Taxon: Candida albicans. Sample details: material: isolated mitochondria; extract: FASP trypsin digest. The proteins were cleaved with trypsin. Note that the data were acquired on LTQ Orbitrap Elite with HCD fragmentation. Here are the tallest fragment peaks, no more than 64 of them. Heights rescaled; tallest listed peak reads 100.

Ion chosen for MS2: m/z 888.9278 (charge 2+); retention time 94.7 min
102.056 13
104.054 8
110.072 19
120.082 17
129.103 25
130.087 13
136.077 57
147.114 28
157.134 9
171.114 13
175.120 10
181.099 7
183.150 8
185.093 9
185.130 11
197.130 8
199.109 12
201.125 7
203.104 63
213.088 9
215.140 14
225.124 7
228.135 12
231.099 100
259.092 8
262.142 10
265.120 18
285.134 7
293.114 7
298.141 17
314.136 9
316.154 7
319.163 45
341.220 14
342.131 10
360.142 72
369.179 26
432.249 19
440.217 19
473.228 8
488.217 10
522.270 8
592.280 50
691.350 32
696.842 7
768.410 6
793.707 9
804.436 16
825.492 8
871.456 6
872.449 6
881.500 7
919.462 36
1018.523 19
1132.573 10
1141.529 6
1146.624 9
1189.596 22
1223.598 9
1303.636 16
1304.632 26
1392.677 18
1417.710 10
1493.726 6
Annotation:
y1 +K 147.114
y2 +D 262.142
y3 +G 319.163
y4 +I 432.249
y5 +C[Carbamidomethyl] 592.280
y6 +V 691.350
y7 +I 804.436
y8 +D 919.462
y9 +V 1018.523
y10 +N 1132.573
y11 +G 1189.596
y12 +N[Deamidated] 1304.632
y13 +L 1417.710
b2 +TE 231.099
b3 +E 360.142
b4 +L 473.228
y1-H2O 129.103
y1-NH3 130.087
b2-H2O 213.088
b3-H2O 342.131
a2 203.104
int. IG 171.114
int. EE 259.092
imm. E 102.056
Hits:
  TEELN[Deamidated]GNVDIVC[Carbamidomethyl]IGDK, 0.98
PTMs: deamidation on N5 and carbamidomethylation on C12
Chemical formula: C73H121N19O30S
Calculated monoisotopic mass: 1775.8247 Da
Error: +9.2 ppm
Cleavages seen: 14 of 15
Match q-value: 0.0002
From protein: ATP synthase subunit gamma (ATP3, A0A1D8PRY3)
Position in protein: 118-133
Species: Candida albicans
Order not shown by the fragments: T1-E2